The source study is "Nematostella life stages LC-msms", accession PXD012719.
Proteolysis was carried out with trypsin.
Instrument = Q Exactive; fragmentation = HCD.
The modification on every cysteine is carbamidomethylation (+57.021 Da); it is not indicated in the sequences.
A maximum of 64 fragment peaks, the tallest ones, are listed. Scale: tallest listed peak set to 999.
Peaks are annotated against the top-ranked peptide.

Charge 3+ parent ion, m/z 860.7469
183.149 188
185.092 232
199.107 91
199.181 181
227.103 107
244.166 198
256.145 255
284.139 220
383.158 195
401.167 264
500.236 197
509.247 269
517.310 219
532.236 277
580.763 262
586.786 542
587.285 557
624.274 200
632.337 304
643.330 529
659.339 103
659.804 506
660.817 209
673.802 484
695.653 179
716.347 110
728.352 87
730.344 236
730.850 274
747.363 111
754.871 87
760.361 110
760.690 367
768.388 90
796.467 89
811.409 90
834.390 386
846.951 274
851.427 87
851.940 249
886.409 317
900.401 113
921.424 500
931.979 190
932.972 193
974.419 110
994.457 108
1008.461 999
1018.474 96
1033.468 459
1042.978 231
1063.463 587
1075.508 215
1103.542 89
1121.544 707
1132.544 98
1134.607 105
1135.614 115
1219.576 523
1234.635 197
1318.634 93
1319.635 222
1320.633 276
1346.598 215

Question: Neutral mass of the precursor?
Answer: 2579.219 Da, which is the difference m/z − 1.00728 multiplied by 3.

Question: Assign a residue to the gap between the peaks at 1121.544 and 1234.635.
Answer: Delta = 113.091; match: leucine or isoleucine (L/I) (residue mass 113.084).

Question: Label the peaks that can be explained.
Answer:
y4	517.310
y5 +D	632.337
y6 +D	747.363
y7 +S	834.390
y8 +S	921.424
y9 +S	1008.461
y10 +L	1121.544
y11 +I	1234.635
b7	900.401
b8 +Y	1063.463
b8++	532.236
b9++ +P	580.763
b10 +W	1346.598
b10++	673.802
b11++ +I	730.344
y10-H2O	1103.542
b2-H2O	185.092
b11++ M+1	730.850

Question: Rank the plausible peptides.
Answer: TTFFHHEYPWILSSSDDQTIR (99%)